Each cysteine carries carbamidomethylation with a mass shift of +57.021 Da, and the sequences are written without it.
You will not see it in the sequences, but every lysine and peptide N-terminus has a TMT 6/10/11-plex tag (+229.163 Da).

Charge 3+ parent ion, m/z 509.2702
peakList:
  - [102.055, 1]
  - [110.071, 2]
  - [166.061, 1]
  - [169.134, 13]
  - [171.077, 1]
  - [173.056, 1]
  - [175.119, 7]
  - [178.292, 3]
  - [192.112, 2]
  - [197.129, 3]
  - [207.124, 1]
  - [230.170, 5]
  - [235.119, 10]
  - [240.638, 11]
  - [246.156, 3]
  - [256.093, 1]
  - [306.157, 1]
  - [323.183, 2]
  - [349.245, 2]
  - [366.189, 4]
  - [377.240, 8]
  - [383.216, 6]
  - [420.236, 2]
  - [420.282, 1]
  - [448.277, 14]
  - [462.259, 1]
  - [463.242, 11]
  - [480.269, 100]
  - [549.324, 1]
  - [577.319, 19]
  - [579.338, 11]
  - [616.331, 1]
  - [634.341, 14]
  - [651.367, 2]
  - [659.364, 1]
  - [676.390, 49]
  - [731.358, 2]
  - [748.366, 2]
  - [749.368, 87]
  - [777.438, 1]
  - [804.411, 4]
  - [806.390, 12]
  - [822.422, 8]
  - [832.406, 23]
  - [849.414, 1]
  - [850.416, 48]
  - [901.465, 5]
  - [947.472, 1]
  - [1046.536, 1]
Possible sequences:
1) FAEGDTPVPHAR	0.99
Elemental formula: C65[13C]4H105N18[15N]O20
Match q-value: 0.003
Neutral mass: 1524.789 Da
Termini: one end was not made by the enzyme
Order not shown by the fragments: none
Fragment assignments:
102.055: imm. E
110.071: imm. H
169.134: PV-28 internal
173.056: GD internal
175.119: y1
192.112: y3^2
197.129: PV internal
207.124: PH-28 internal
230.170: cleaved tag
235.119: PH internal
240.638: y4^2
246.156: y2
306.157: PHA internal
349.245: a1
366.189: y3-17
377.240: b1
383.216: y3
420.282: a2
448.277: b2
462.259: y4-18
463.242: y4-17
480.269: y4
549.324: a3
577.319: b3
579.338: y5
616.331: b4-18
634.341: b4
659.364: y6-17
676.390: y6
731.358: b5-18
749.368: b5
777.438: y7
822.422: a6
832.406: b6-18
850.416: b6
947.472: b7
1046.536: b8

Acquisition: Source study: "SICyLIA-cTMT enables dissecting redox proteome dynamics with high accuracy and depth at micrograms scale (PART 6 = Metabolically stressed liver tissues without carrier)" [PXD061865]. The biological source of the sample is Mus musculus. Sample details: strain: C57BL/6J background; material: liver; tmt channels: wild type and ob/ob mouse livers. For digestion, trypsin was used. Mass spectrometer: Orbitrap Fusion Lumos. These are deconvoluted peaks, so an ion of higher charge, the precursor included, can appear at its 1+ m/z.